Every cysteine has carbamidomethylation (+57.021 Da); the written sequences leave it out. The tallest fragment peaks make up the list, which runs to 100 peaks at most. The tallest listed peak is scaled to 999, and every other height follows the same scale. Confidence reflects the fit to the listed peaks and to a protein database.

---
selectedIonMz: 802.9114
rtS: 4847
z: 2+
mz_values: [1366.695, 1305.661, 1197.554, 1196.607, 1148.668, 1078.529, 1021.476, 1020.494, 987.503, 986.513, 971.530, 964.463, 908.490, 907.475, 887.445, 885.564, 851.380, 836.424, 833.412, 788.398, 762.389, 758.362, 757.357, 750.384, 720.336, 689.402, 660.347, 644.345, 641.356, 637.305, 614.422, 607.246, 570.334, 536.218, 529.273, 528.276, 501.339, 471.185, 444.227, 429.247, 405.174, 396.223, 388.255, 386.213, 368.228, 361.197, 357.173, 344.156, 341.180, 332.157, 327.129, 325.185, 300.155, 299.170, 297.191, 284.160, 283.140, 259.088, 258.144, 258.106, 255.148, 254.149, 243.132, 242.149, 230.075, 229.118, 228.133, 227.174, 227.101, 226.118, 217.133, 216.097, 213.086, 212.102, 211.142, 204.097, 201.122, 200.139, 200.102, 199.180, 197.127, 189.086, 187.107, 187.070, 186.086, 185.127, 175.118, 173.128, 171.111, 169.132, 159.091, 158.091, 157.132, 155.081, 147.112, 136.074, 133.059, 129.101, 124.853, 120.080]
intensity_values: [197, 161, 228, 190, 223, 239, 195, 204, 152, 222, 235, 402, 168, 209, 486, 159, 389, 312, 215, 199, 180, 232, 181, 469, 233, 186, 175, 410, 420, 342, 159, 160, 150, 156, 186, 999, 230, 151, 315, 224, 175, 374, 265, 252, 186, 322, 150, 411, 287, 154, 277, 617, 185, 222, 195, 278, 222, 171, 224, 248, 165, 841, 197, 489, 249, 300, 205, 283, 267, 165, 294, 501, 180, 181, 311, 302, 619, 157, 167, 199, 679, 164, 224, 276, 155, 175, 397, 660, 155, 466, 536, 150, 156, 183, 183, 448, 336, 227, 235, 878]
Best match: LAMQEFMILPVGAAN
Certainty: 0.99
Modified residues: none
Mass error: -1.2 ppm
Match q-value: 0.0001
Protein match: Alpha-enolase (ENO1, P06733)
Location: 163-177
Protein's organism: Homo sapiens
Neutral mass: 1603.808 Da
Explained peaks: imm(F) 120.080, y1 133.059, a2 157.132, b2 185.127, y2-H2O 186.086, y2-NH3 187.070, y2 204.097, y3-NH3 258.106, y4 332.157, b4 444.227, y6 528.276, y7 641.356, b6 720.336, b7 851.380, b8 964.463

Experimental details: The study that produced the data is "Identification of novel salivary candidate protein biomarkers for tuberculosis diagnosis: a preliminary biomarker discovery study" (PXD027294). Source species: Homo sapiens. Conditions of this sample: material: saliva. The proteins underwent trypsin digestion. The mass spectrometer used was Q Exactive, with HCD as the fragmentation method.